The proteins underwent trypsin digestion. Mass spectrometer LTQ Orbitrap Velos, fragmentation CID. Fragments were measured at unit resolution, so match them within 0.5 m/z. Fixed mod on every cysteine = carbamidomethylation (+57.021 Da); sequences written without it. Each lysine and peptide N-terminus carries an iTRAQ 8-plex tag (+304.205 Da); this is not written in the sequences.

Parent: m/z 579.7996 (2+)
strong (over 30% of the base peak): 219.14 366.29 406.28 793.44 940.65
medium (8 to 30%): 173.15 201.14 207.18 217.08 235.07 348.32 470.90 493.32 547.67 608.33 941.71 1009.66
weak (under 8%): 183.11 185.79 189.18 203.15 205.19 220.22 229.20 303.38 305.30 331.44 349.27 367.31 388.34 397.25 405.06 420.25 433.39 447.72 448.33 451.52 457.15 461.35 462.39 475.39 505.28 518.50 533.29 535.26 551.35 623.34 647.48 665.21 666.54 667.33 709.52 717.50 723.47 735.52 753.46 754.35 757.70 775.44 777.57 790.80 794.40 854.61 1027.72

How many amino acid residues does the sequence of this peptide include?
A total of 8 residues.

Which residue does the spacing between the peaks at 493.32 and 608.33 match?
The observed gap, 115.01, agrees with the residue mass of aspartate (D), 115.03.

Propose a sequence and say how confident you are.
TSDGQFSL
ID confidence: almost certain, 99%
Also possible: none

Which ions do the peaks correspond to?
y2-H2O+ (201.14) | y2+ (219.14) | y3-H2O+ (348.32) | y3+ (366.29) | y3+ M+1 (367.31) | b1+ (406.28) | b2-H2O+ (475.39) | b2+ (493.32) | y5-H2O+ (533.29) | y5+ (551.35) | b3+ (608.33) | y7+ (753.46) | b5-H2O+ (775.44) | b5+ (793.44) | b5+ M+1 (794.40) | b6+ (940.65) | b6+ M+1 (941.71) | b7-H2O+ (1009.66)

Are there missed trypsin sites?
Zero missed sites.

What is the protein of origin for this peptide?
Zinc finger protein 740 (Znf740, A0A8I5ZQ97, Rattus norvegicus), residues 136 to 143.

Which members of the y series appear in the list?
y2, y3, y5 and y7.

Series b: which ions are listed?
b1, b2, b3, b5 and b6.